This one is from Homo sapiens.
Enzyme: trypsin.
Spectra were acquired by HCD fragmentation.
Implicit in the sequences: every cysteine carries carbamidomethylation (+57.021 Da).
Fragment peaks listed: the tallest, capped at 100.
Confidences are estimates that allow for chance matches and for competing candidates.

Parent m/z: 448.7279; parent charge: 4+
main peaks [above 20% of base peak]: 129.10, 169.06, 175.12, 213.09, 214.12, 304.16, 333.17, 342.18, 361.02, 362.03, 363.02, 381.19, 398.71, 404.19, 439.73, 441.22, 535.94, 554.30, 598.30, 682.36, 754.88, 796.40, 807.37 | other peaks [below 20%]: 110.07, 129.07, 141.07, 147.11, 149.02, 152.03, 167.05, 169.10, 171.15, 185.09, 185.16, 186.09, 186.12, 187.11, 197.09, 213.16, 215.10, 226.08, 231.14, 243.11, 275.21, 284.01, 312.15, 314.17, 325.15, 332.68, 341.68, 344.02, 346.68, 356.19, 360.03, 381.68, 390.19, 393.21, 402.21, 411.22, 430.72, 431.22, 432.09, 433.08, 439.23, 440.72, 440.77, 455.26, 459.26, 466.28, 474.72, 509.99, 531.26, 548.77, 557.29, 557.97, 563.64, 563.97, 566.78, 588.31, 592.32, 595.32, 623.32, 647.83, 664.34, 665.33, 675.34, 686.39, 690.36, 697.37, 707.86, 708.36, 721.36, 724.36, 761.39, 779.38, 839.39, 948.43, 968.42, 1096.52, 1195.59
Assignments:
y1 +R	175.12
y3 +YK	466.28
y4 +E	595.32
y5 +E	724.36
y6 +D	839.39
y7 +E	968.42
y8 +K	1096.52
y8^2+	548.77
y9 +V	1195.59
y9^2+	598.30
y10^2+ +V	647.83
y11^2+ +V	697.37
y12^2+ +D	754.88
y13^3+ +P	535.94
y13^4+	402.21
b2 +GQ	186.09
b2-NH3	169.06
Proposed sequence: GQPDVVVKEDEEYKR via the M+1 peak
Probability: 90%
PTMs: none
Intensity explained: 16%
Cleavages seen: 12 of 14
From protein: Acetyl-CoA acetyltransferase, mitochondrial (ACAT1, P24752)
Neutral mass: 1790.882 Da (M+1 peak)
Residues the ladder does not order: G1-Q2, Y13-K14